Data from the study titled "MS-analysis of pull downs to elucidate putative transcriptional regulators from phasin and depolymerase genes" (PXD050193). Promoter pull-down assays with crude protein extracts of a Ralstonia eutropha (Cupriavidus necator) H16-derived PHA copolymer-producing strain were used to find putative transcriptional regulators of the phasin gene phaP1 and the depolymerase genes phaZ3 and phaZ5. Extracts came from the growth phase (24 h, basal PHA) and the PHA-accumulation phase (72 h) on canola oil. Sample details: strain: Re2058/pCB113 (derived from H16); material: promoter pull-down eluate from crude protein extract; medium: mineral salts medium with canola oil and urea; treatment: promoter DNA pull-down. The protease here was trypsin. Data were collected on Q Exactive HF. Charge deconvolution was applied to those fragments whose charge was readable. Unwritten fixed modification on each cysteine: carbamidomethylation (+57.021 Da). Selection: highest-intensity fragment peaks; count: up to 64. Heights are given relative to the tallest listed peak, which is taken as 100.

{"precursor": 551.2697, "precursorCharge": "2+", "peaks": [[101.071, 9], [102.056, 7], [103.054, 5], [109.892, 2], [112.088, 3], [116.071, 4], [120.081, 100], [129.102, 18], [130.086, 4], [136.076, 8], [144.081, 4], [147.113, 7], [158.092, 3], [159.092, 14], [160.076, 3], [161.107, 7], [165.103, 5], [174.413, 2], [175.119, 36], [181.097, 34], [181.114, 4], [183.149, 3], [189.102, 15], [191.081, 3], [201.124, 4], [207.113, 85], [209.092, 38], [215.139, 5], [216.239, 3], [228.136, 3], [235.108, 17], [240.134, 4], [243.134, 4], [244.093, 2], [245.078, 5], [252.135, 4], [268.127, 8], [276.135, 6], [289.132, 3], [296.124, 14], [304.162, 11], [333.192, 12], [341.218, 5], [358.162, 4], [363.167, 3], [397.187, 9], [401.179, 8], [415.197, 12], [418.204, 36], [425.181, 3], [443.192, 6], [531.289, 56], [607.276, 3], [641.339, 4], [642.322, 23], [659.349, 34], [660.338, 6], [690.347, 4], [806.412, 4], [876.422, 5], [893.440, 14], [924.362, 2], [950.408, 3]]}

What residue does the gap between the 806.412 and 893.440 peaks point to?
For a gap of 87.028, the match is serine (S), with residue mass 87.032.

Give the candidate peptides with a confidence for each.
[Gln->pyro-Glu]-QPSFQLNER
Confidence: firm, 99%

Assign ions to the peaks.
101.071 immonium Q, 102.056 immonium E, 112.088 immonium R-NH3, 120.081 immonium F, 158.092 y1-NH3, 175.119 y1, 181.097 a2, 191.081 b2-H2O, 207.113 int(SF-CO), 209.092 b2, 228.136 int(LN), 235.108 int(SF), 244.093 int(NE), 268.127 a3, 276.135 int(FQ), 296.124 b3, 304.162 y2, 363.167 int(SFQ), 401.179 y3-NH3, 415.197 a4, 418.204 y3, 425.181 b4-H2O, 443.192 b4, 531.289 y4, 641.339 y5-H2O, 642.322 y5-NH3, 659.349 y5, 806.412 y6, 876.422 y7-NH3, 893.440 y7

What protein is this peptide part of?
Hypothetical membrane associated protein (H16_A2743, Q0K849), residues 82 to 90.

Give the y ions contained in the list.
y1, y2, y3, y4, y5, y6 and y7.

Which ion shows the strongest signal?
The peak at m/z 120.081 is immonium F: the immonium ion of phenylalanine.

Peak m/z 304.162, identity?
The m/z 304.162 peak is y2, meaning the last 2 residues (ER), charge 1+.